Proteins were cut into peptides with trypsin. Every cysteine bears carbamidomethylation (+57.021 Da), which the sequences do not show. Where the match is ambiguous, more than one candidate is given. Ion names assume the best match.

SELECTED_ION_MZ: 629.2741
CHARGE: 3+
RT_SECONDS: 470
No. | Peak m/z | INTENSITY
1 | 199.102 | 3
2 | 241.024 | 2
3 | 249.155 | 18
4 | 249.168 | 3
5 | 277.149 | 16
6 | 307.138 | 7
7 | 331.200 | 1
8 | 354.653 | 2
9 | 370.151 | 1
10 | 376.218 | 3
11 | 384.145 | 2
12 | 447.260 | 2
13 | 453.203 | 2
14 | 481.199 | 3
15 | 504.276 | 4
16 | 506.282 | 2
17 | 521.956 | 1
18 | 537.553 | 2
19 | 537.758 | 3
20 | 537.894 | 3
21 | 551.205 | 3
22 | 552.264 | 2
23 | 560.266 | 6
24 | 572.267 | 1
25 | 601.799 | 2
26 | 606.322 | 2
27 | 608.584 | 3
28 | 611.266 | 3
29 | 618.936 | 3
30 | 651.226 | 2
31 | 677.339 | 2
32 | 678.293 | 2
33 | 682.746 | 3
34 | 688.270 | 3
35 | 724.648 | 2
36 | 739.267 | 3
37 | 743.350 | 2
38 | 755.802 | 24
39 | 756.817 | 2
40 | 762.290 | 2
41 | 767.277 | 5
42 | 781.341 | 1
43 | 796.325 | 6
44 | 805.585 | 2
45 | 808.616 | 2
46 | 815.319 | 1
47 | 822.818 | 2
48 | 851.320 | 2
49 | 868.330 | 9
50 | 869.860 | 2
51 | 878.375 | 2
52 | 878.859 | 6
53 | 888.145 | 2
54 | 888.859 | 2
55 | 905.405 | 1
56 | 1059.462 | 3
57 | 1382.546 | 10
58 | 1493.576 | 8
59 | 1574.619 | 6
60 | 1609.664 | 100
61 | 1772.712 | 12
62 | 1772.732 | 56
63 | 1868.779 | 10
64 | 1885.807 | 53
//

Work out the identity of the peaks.
y13 at 1609.664, y14 at 1772.732, prec at 1885.807, y12^2 at 755.802, a2 at 249.155, b2 at 277.149, y11 at 1382.546, y7 at 868.330, y12-NH3 at 1493.576, y2 at 307.138, y13-H2O^2 at 796.325, b9^2 at 560.266, y6 at 767.277, b4 at 504.276, b3 at 376.218, y4 at 551.205, y7-NH3 at 851.320, b10-H2O^2 at 601.799, y6^2 at 384.145, b13-H2O^2 at 781.341

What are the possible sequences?
IYVQERNDTTDEDCK
Est. probability: 99%

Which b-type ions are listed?
b2, b3, b4 and b9.

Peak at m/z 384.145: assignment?
m/z 384.145 corresponds to y6^2, i.e. the last 6 residues (TDEDCK), charge 2+.

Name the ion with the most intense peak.
Ion: y13. m/z: 1609.664. Corresponds to the last 13 residues (VQERNDTTDEDCK), charge 1+.